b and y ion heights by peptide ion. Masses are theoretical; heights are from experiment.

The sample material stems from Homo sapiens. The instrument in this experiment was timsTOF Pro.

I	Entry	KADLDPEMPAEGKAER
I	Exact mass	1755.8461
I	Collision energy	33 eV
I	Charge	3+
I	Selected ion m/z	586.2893
m/e, Relative intensity, ion
429.227, 688, y8++
503.294, 326, y4+
543.277, 298, b5+
560.315, 652, y5+
760.395, 489, y7+
769.373, 199, b7+
814.883, 1000, y15++
857.448, 362, y8+
900.413, 426, b8+
$$$$

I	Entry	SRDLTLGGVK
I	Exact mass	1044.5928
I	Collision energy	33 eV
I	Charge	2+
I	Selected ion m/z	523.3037
m/e, Relative intensity, ion
244.140, 865, b2+
573.299, 577, b5+
574.356, 667, y6+
686.383, 631, b6+
687.440, 496, y7+
743.405, 216, b7+
800.426, 1000, b8+
802.467, 567, y8+
899.495, 802, b9+
$$$$

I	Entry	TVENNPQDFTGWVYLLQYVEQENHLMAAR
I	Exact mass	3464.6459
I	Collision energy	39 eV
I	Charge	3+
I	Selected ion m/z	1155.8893
m/e, Relative intensity, ion
317.193, 517, y3+
444.209, 750, b4+
558.252, 592, b5+
698.377, 467, y6+
730.851, 725, y12++
1045.458, 75, b9+
1160.581, 1000, y19++
1284.639, 450, y21++
1454.708, 367, y24++
1460.695, 75, y12+
$$$$

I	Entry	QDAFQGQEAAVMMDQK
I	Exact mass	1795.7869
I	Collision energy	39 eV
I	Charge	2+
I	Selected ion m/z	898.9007
m/e, Relative intensity, ion
315.130, 642, b3+
390.198, 675, y3+
462.198, 683, b4+
521.239, 683, y4+
590.257, 358, b5+
647.278, 959, b6+
652.279, 797, y5+
751.348, 333, y6+
822.385, 480, y7+
893.422, 1000, y8+
904.380, 228, b8+
1022.465, 317, y9+
1046.454, 374, b10+
1150.523, 374, y10+
1207.545, 447, y11+
1335.603, 211, y12+
1482.672, 195, y13+
1650.689, 618, b15+
$$$$

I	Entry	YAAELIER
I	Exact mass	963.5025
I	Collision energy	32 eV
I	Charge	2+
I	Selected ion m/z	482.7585
m/e, Relative intensity, ion
304.162, 694, y2+
417.246, 675, y3+
530.330, 764, y4+
659.372, 605, y5+
730.409, 452, y6+
801.446, 1000, y7+
$$$$

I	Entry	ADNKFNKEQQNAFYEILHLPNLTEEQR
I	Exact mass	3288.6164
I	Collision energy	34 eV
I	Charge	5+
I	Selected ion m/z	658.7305
m/e, Relative intensity, ion
303.178, 431, y2+
432.220, 531, y3+
493.749, 488, y8++
561.263, 200, y4+
576.278, 325, b5+
659.313, 1000, b11++
662.310, 1000, y5+
694.831, 556, b12++
731.904, 706, y12++
768.365, 581, b13++
775.394, 462, y6+
877.957, 306, y14++
986.490, 375, y8+
1027.503, 544, b17++
1099.574, 381, y9+
1258.122, 475, b21++
$$$$

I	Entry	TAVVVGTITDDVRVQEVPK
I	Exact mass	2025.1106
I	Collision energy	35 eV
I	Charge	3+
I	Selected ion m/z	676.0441
m/e, Relative intensity, ion
244.166, 831, y2+
472.277, 654, y4+
699.883, 308, y12++
750.407, 485, y13++
778.918, 600, y14++
828.452, 731, y15++
855.505, 531, y7+
877.986, 1000, y16++
927.520, 792, y17++
954.573, 461, y8+
1285.675, 92, y11+
$$$$

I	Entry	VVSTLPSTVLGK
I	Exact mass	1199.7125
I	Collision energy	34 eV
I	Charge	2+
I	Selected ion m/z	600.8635
m/e, Relative intensity, ion
317.218, 1000, y3+
387.224, 697, b4+
597.361, 364, b6+
604.366, 705, y6+
684.393, 606, b7+
701.419, 500, y7+
814.503, 235, y8+
915.551, 326, y9+
1002.583, 599, y10+
1101.651, 651, y11+
$$$$

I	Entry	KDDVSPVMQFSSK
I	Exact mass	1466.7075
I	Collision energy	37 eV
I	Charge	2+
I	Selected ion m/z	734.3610
m/e, Relative intensity, ion
359.156, 774, b3+
458.225, 422, b4+
545.257, 765, b5+
727.344, 1000, y6+
741.378, 608, b7+
826.413, 569, y7+
872.418, 637, b8+
923.466, 902, y8+
1000.477, 961, b9+
1010.498, 579, y9+
1224.593, 539, y11+
$$$$

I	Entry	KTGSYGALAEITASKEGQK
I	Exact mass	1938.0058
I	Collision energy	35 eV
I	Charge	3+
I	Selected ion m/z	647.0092
m/e, Relative intensity, ion
332.193, 645, y3+
374.203, 496, b4+
424.727, 1000, y8++
425.227, 800, b9++
461.235, 459, y4+
589.330, 918, y5+
632.333, 622, b13++
665.325, 452, b7+
676.362, 348, y6+
747.400, 667, y7+
778.409, 481, b8+
848.447, 526, y8+
849.446, 407, b9+
855.439, 437, y17++
905.963, 904, y18++
961.531, 407, y9+
978.489, 467, b10+
1090.574, 430, y10+
1091.573, 430, b11+
1161.611, 267, y11+
1274.695, 289, y12+
1402.754, 467, y14+
$$$$

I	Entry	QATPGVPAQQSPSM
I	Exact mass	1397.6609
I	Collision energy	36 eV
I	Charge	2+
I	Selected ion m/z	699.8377
m/e, Relative intensity, ion
301.151, 301, b3+
334.143, 199, y3+
421.175, 277, y4+
455.225, 388, b5+
549.234, 340, y5+
554.293, 874, b6+
651.346, 320, b7+
677.292, 398, y6+
722.383, 117, b8+
845.382, 1000, y8+
850.442, 272, b9+
944.451, 262, y9+
978.500, 296, b10+
1065.532, 277, b11+
1098.525, 252, y11+
$$$$

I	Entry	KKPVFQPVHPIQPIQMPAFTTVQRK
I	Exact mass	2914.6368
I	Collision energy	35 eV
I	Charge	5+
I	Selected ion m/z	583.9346
m/e, Relative intensity, ion
257.197, 733, b2+
440.256, 840, y7++
475.775, 640, y8++
524.301, 1000, y9++
530.341, 567, y4+
531.316, 440, b9++
631.389, 320, y5+
700.414, 147, b12++
728.445, 360, b6+
732.436, 327, y6+
879.505, 427, y7+
950.542, 327, y8+
1047.595, 487, y9+
1061.625, 227, b9+
$$$$

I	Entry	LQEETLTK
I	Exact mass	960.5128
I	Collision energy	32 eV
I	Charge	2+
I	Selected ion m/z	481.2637
m/e, Relative intensity, ion
462.292, 731, y4+
591.335, 570, y5+
601.283, 1000, b5+
720.377, 495, y6+
848.436, 796, y7+
$$$$

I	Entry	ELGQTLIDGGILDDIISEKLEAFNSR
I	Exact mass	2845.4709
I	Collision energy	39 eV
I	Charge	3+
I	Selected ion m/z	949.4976
m/e, Relative intensity, ion
300.155, 512, b3+
428.214, 803, b4+
482.764, 921, y8++
529.262, 512, b5+
594.299, 472, y5+
642.346, 945, b6+
723.342, 590, y6+
755.430, 307, b7+
761.399, 897, y13++
836.426, 244, y7+
875.455, 725, y15++
927.478, 536, b9+
960.507, 1000, y17++
964.521, 551, y8+
989.018, 834, y18++
1046.531, 488, y19++
1103.073, 370, y20++
1159.616, 685, y21++
1210.139, 614, y22++
$$$$